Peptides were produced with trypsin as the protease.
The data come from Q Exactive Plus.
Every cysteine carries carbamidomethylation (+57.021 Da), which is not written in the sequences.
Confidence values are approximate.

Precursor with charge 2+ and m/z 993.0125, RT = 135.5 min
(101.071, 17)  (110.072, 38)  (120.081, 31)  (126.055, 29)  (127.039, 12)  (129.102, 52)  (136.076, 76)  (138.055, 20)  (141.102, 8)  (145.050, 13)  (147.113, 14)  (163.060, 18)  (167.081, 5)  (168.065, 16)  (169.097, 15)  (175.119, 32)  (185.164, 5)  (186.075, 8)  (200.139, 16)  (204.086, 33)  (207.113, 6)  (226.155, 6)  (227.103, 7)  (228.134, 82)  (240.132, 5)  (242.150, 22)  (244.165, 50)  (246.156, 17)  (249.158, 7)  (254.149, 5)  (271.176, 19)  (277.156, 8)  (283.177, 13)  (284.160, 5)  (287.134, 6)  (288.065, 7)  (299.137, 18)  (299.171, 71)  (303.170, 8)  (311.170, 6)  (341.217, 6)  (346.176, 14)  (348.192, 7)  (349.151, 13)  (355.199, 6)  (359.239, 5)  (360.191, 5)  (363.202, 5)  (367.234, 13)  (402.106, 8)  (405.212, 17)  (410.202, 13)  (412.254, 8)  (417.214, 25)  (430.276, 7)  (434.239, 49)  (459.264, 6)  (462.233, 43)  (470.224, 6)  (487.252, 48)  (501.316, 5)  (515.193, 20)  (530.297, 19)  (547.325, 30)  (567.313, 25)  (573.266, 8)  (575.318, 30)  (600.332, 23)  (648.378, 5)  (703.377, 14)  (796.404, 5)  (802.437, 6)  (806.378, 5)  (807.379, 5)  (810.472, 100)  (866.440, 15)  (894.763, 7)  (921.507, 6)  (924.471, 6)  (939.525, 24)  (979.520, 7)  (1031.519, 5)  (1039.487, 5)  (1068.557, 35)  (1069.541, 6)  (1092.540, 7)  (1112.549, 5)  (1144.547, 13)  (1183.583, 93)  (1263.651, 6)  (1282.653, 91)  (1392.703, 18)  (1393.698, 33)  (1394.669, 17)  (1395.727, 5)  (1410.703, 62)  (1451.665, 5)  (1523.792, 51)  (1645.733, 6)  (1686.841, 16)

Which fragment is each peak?
147.113 y1 | 244.165 y2 | 487.252 y4 | 600.332 y5 | 810.472 y7 | 1068.557 y9 | 1183.583 y10 | 1282.653 y11 | 1410.703 y12 | 1523.792 y13 | 228.134 b3 | 299.171 b4 | 462.233 b5 | 575.318 b6 | 703.377 b7 | 802.437 b8 | 129.102 y1-H2O | 226.155 y2-H2O | 355.199 y3-H2O | 470.224 y4-NH3 | 921.507 y8-H2O | 1392.703 y12-H2O | 200.139 a3 | 271.176 a4 | 434.239 a5 | 547.325 a6 | 227.103 int EP | 242.150 int LQ | 249.158 int YL-CO | 277.156 int YL | 341.217 int LQV | 348.192 int LAY | 405.212 int YLQ | 567.313 int PLINE | 101.071 imm. Q | 136.076 imm. Y

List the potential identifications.
GGLAYLQVDEEPLINEPK
Confidence: very strong, 99%

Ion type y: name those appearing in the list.
y1, y2, y4, y5, y7, y9, y10, y11, y12 and y13.

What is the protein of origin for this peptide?
Uncharacterized protein (5575043, A0A6I8TRR8), residues 4223 to 4240; the same sequence is also encoded elsewhere (other genes: 1).